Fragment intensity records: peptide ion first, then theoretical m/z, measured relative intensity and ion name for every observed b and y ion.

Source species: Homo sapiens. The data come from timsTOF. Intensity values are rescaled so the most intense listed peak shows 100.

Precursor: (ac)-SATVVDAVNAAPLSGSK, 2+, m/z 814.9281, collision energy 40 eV
302.1347	56	b3
378.1983	25	y4
401.2031	71	b4
491.2824	34	y5
500.2715	26	b5
588.3351	73	y6
615.2985	39	b6
659.3723	100	y7
686.3356	76	b7
730.4094	58	y8
785.4040	29	b8
844.4523	26	y9
899.4469	35	b9
943.5207	39	y10
970.4840	32	b10
1014.5579	52	y11
1041.5211	24	b11
1129.5848	34	y12
1228.6532	30	y13
1327.7216	23	y14
1428.7693	18	y15

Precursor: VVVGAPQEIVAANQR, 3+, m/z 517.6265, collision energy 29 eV
329.6852	99	y6++
417.2205	54	y3
426.2711	62	b5
488.2576	36	y4
559.2947	74	y5
563.3042	88	y10++
651.3824	32	b7
658.3631	28	y6
771.4471	55	y7
780.4250	74	b8
893.5091	39	b9
900.4897	100	y8
1028.5483	19	y9

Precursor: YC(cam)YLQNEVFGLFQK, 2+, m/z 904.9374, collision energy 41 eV
324.1013	57	b2
422.2398	53	y3
592.3453	100	y5
600.2487	61	b4
728.3073	77	b5
739.4138	84	y6
838.4822	70	y7
1081.5676	77	y9
1209.6262	59	y10
1217.5295	66	b9
1322.7103	54	y11

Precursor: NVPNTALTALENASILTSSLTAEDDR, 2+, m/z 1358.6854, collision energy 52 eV
405.1729	100	y3
706.3002	44	y6
710.3832	54	b7
882.4680	44	b9
906.4163	45	y8
1094.4960	39	y10
1207.5801	33	y11

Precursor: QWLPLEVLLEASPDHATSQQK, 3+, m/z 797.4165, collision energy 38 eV
275.1714	13	y2
296.1585	22	y5++
315.1452	33	b2
400.2065	25	y7++
403.2299	10	y3
428.2292	57	b3
457.7200	9	y8++
490.2620	22	y4
506.2463	18	y9++
525.2820	10	b4
549.7623	31	y10++
585.2809	22	y11++
591.3097	9	y5
638.3661	7	b5
649.8022	30	y12++
662.3468	24	y6
706.3442	20	y13++
762.8863	16	y14++
767.4086	21	b6
799.4057	6	y7
812.4205	33	y15++
866.4771	11	b7
876.9418	13	y16++
900.4700	5	b16++
914.4326	17	y8
933.4838	20	y17++
950.9938	19	b17++
979.5612	12	b8
982.0102	100	y18++
994.5098	13	b18++
1011.4854	33	y9
1038.5522	27	y19++
1092.6451	11	b9
1098.5175	28	y10
1122.5684	13	b20++
1131.5919	5	y20++
1169.5546	39	y11
1221.6877	14	b10
1292.7249	5	b11
1298.5972	15	y12
1411.6812	8	y13
1524.7653	16	y14
1623.8336	8	y15

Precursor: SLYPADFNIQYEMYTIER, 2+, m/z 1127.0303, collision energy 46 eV
518.2933	80	y4
532.2766	25	b5
647.3035	100	b6
681.3566	57	y5
794.3719	28	b7
812.3971	27	y6
908.4149	42	b8
941.4397	37	y7
1021.4989	25	b9
1232.5616	49	y9
1606.7570	45	y12

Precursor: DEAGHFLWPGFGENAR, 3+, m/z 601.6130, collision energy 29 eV
316.1139	17	b3
360.1990	26	y3
385.6770	33	b7++
424.2065	46	y8++
478.7167	27	b8++
489.2416	13	y4
510.1943	41	b5
517.2462	26	y9++
527.2430	31	b9++
546.2631	67	y5
629.2880	22	b11++
657.2627	47	b6
693.3315	28	y6
750.3529	97	y7
770.3468	100	b7
779.8811	15	y14++
847.4057	83	y8
956.4261	15	b8
1053.4789	12	b9
1110.5004	8	b10
1293.6375	11	y11

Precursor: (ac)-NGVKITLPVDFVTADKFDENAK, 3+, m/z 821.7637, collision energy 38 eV
433.2607	55	b8++
519.2485	57	y9++
540.3084	67	b10++
569.7724	100	y10++
576.2624	67	y5
619.3066	53	y11++
655.3774	18	b6
768.4614	42	b7
851.4258	48	y7
865.5142	42	b8
870.9802	33	b16++
944.5144	26	b17++
955.4807	33	y17++
966.4527	30	y8
1037.4899	22	y9
1079.6095	36	b10
1138.5375	42	y10
1159.0891	35	b21++
1237.6060	25	y11

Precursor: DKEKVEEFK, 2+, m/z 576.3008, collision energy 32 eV
244.1292	55	b2
294.1812	65	y2
373.1718	31	b3
423.2238	52	y3
552.2664	55	y4
600.3351	20	b5
651.3348	100	y5
729.3777	61	b6
779.4298	71	y6
858.4203	47	b7
908.4724	82	y7
1005.4888	41	b8

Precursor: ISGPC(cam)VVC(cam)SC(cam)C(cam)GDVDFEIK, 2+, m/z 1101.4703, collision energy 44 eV
536.3079	100	y4
614.2966	90	b6
651.3348	95	y5
713.3651	90	b7
1082.4823	89	y9
1489.5756	79	y12
1588.6440	40	y13

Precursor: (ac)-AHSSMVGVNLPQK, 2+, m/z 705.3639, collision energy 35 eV
251.1139	43	b2
338.1459	43	b3
372.2242	100	y3
425.1779	26	b4
485.3082	38	y4
556.2184	28	b5
599.3511	43	y5
655.2868	54	b6
698.4196	34	y6
712.3083	34	b7
755.4410	35	y7
811.3767	35	b8
854.5094	26	y8
925.4196	39	b9
985.5499	16	y9
1038.5037	41	b10
1072.5819	43	y10
1159.6140	46	y11
1263.6150	14	b12

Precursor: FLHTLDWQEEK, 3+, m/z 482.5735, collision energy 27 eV
398.2187	83	b3
405.1980	50	y3
457.2320	83	b7++
499.2664	63	b4
533.2566	57	y4
593.2804	64	y9++
612.3504	55	b5
649.8224	47	y10++
719.3359	29	y5
727.3774	100	b6
834.3629	28	y6
913.4567	50	b7
1041.5153	61	b8